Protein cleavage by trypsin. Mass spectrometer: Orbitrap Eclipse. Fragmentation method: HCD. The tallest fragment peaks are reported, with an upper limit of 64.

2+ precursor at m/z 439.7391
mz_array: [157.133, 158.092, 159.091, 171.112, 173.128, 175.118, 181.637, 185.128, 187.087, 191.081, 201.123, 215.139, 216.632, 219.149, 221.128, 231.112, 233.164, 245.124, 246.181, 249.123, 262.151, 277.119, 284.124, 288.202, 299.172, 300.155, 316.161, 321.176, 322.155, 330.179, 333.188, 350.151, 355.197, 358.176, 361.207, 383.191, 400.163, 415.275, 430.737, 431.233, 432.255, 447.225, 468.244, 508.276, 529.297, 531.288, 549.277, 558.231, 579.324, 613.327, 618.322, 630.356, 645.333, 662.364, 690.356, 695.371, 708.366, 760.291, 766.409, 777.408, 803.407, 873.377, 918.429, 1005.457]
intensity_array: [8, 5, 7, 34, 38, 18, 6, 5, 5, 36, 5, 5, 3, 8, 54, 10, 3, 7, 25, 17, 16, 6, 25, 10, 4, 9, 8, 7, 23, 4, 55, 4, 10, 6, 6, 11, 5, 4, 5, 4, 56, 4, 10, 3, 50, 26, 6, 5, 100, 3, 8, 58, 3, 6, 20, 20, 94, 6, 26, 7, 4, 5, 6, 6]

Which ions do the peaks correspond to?
175.118 y1 | 262.151 y2 | 333.188 y3 | 432.255 y4 | 216.632 y4^2+ | 579.324 y5 | 708.366 y6 | 171.112 b2 | 300.155 b3 | 447.225 b4 | 158.092 y1-NH3 | 245.124 y2-NH3 | 316.161 y3-NH3 | 690.356 y6-H2O | 430.737 p-H2O^2+ | 249.123 EF-CO internal | 277.119 EF internal

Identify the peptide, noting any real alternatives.
GLEFVASR
How sure: confident
Further peaks fit a co-eluting peptide: IANLFSSK, charge 2, m/z 440.25; its peaks: 185.128 b2 | 299.172 b3 | 321.176 y3 | 468.244 y4 | 695.371 y6 | 766.409 y7